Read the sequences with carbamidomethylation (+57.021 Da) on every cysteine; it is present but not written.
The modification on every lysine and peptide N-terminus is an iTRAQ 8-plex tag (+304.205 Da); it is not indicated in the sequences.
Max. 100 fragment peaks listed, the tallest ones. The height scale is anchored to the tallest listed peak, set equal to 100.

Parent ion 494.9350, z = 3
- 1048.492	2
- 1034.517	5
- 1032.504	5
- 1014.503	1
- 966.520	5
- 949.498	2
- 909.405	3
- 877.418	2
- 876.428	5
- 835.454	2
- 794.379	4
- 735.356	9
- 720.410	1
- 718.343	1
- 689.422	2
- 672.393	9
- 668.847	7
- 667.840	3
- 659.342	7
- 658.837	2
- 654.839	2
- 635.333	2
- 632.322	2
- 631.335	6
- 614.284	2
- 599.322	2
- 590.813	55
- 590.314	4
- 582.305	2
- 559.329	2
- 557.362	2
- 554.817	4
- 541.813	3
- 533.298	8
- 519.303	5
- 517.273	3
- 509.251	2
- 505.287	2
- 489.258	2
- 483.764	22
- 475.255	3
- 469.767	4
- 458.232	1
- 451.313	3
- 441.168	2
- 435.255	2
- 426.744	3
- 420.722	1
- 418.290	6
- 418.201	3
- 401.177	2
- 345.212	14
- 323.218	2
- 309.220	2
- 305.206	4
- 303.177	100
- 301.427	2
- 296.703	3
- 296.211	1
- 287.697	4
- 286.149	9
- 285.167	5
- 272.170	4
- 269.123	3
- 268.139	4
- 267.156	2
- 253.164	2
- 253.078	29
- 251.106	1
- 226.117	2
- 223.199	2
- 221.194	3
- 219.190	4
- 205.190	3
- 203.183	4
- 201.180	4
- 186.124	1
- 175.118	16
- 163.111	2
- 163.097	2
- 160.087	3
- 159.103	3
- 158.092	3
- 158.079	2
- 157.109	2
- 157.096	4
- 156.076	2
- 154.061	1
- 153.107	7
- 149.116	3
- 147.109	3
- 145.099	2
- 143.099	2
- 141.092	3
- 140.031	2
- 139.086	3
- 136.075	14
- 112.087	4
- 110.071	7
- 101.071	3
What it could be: {"LRDYNVDQR": 0.99}
Modified residues: only the fixed ones | Chemical formula: C56[13C]7H103N20[15N]O20 | Calculated mass: 1481.7893 Da | Share of listed intensity explained: 58% | Backbone bonds with an ion: 8 of 8 | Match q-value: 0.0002 | Protein match: Alpha-mannosidase (C7M84_021358, A0A3R7QZR3) | Protein positions: 287-295 | Residues whose order the peaks leave open: none
Annotated peaks: {"101.071": "immonium Q", "112.087": "immonium R-NH3", "136.075": "immonium Y", "157.109": "y1-H2O+", "158.092": "y1-NH3+", "175.118": "y1+", "285.167": "y2-H2O+", "286.149": "y2-NH3+", "287.697": "b2++", "303.177": "y2+", "345.212": "b3++", "401.177": "y3-NH3+", "418.201": "y3+", "418.290": "b1+", "426.744": "b4++", "475.255": "b5-NH3++", "483.764": "b5++", "489.258": "p-NH3+++", "517.273": "y4+", "533.298": "b6++", "557.362": "b2-NH3+", "582.305": "b7-NH3++", "590.813": "b7++", "614.284": "y5-NH3+", "654.839": "b8++", "672.393": "b3-NH3+", "689.422": "b3+", "794.379": "y6+", "835.454": "b4-NH3+", "909.405": "y7+", "949.498": "b5-NH3+", "966.520": "b5+", "1048.492": "y8-NH3+"}

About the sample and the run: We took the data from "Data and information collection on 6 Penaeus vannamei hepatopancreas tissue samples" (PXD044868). Taxon: Penaeus vannamei. Recorded for this sample: material: hepatopancreas; treatment: white spot syndrome virus infection; time: 12 h post infection. The protein sample was treated with trypsin for digestion. Instrument = Q Exactive HF.